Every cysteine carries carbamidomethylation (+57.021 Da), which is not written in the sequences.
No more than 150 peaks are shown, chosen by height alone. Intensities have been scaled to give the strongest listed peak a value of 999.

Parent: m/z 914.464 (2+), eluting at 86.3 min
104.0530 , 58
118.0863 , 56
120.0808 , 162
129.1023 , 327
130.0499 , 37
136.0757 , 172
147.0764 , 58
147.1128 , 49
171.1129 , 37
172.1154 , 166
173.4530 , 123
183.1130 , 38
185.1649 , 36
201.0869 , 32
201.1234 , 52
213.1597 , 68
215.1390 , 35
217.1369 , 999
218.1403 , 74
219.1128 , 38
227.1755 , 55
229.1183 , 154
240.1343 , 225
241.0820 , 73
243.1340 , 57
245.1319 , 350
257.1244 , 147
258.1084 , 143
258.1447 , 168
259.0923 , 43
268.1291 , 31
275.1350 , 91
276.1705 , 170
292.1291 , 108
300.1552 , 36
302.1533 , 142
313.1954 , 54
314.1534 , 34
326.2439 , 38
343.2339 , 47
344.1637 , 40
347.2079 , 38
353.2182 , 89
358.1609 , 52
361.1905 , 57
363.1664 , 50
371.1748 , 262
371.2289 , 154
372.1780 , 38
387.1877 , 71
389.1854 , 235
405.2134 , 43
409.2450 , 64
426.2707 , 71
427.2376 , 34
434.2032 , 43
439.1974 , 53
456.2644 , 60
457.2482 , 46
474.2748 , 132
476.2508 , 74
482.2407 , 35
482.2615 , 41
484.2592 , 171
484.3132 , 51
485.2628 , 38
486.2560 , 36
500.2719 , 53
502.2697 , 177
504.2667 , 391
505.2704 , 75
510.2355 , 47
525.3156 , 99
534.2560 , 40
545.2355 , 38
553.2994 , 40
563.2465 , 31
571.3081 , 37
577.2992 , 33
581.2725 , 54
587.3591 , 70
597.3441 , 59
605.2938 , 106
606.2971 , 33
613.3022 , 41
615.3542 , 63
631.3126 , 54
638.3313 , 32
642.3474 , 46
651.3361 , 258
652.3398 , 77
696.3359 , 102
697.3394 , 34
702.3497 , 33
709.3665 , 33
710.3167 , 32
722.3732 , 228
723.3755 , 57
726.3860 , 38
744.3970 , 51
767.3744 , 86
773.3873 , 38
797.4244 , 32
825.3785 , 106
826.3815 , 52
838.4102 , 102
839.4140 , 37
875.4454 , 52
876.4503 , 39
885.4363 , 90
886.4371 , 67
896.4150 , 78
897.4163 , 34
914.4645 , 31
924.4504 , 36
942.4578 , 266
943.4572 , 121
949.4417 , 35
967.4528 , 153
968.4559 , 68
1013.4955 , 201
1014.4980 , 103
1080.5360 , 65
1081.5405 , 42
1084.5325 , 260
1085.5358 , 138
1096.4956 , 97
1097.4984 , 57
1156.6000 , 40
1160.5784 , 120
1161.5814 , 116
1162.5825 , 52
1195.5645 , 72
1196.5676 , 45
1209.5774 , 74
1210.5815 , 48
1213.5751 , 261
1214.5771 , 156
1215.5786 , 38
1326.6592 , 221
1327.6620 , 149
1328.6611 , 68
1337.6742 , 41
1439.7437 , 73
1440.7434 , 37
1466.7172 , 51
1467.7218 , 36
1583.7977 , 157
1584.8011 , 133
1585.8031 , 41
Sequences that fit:
- MIGSLLEAAGYAFKEEV 99%
Modifications: none | Calculated monoisotopic mass: 1826.9124 Da | Bond coverage: 13 of 16 | Source protein: Threonine ammonia-lyase (tdcB, A0AA86ANU8) | Residues: 387-403 | Organism: Sulfurospirillum multivorans
Peak labels: 118.0863 y1 | 504.2667 y4 | 651.3361 y5 | 722.3732 y6 | 885.4363 y7 | 942.4578 y8 | 1013.4955 y9 | 1084.5325 y10 | 1213.5751 y11 | 1326.6592 y12 | 1439.7437 y13 | 1583.7977 y15 | 245.1319 b2 | 302.1533 b3 | 389.1854 b4 | 502.2697 b5 | 615.3542 b6 | 744.3970 b7 | 229.1183 y2-H2O | 358.1609 y3-H2O | 486.2560 y4-H2O | 924.4504 y8-H2O | 534.2560 y10-NH3²⁺ | 1195.5645 y11-H2O | 371.1748 b4-H2O | 484.2592 b5-H2O | 597.3441 b6-H2O | 726.3860 b7-H2O | 797.4244 b8-H2O | 217.1369 a2 | 361.1905 a4 | 474.2748 a5 | 587.3591 a6 | 914.4645 prec²⁺ | 171.1129 internal IG | 183.1130 internal SL-H2O | 201.0869 internal EA | 201.1234 internal SL | 215.1390 internal LE-CO | 219.1128 internal AF | 227.1755 internal LL | 240.1343 internal KE-H2O | 241.0820 internal EE-H2O | 243.1340 internal LE | 258.1447 internal KE | 259.0923 internal EE | 276.1705 internal FK | 292.1291 internal AGY | 347.2079 internal AFK | 363.1664 internal AAGY | 371.2289 internal IGSL | 387.1877 internal KEE | 405.2134 internal FKE | 439.1974 internal GYAF | 476.2508 internal AFKE | 104.0530 imm(M) | 120.0808 imm(F) | 136.0757 imm(Y) | 218.1403 a2 isotope | 372.1780 b4-H2O isotope | 485.2628 b5-H2O isotope | 505.2704 y4 isotope | 652.3398 y5 isotope | 723.3755 y6 isotope | 886.4371 y7 isotope | 943.4572 y8 isotope | 1014.4980 y9 isotope | 1085.5358 y10 isotope | 1196.5676 y11-H2O isotope | 1214.5771 y11 isotope | 1215.5786 y11 2nd isotope | 1327.6620 y12 isotope | 1328.6611 y12 2nd isotope | 1440.7434 y13 isotope | 1584.8011 y15 isotope | 1585.8031 y15 2nd isotope

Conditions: The study covers Sulfurospirillum multivorans and Sulfurospirillum cavolei NBRC 109482. Sample details: material: cells; extract: crude extract, short SDS gel cleanup. Proteolysis: trypsin. Instrument: Orbitrap Fusion; fragmentation: HCD.